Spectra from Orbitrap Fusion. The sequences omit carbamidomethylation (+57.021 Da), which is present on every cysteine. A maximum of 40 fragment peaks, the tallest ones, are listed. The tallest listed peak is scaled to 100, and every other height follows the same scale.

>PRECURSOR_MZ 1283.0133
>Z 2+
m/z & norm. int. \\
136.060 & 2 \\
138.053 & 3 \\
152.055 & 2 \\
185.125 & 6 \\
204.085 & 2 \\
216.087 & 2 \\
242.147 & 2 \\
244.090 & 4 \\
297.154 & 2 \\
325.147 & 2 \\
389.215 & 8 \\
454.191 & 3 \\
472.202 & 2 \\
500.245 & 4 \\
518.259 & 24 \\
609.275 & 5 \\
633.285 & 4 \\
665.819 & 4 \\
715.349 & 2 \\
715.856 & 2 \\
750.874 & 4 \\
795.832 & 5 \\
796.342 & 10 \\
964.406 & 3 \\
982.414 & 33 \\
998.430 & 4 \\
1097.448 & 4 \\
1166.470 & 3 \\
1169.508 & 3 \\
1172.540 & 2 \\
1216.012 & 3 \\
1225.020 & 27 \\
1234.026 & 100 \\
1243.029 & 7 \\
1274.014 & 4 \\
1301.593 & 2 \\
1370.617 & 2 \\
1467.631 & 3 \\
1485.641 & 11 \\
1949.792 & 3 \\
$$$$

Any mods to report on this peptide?
Yes, this peptide has a heavy SILAC label on R8, phosphorylation on S11 and a heavy SILAC label on R20.

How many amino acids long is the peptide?
A total of 20 residues.

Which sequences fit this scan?
ENVEYIER[Label:13C(6)15N(4)]EES[Phospho]DGEYDEFGR[Label:13C(6)15N(4)]
Match probability: 99%

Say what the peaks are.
{"185.125": "y1", "242.147": "y2", "244.090": "b2", "325.147": "b3-H2O", "389.215": "y3", "454.191": "b4-H2O", "472.202": "b4", "500.245": "y4-H2O", "518.259": "y4", "633.285": "y5", "795.832": "y13-H3PO4(2+)", "796.342": "y6", "964.406": "y8-H2O", "982.414": "y8", "998.430": "y16-H3PO4(2+)", "1097.448": "y9", "1166.470": "y10-H3PO4", "1169.508": "y19-H3PO4(2+)", "1172.540": "b9", "1234.026": "precursor-H3PO4(2+)", "1274.014": "precursor-H2O(2+)", "1301.593": "b10", "1370.617": "b11-H3PO4", "1485.641": "b12-H3PO4", "1949.792": "b16-H3PO4"}

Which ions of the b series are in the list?
b2, b4, b9 and b10.

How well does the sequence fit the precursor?
The deviation from the calculated m/z of 1283.0138 is -0.4 ppm.

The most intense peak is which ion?
m/z 1234.026 represents precursor-H3PO4(2+), namely the whole peptide after loss of phosphoric acid.

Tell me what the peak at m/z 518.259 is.
What appears at m/z 518.259 is y4, namely the last 4 residues (EFGR), charge 1+.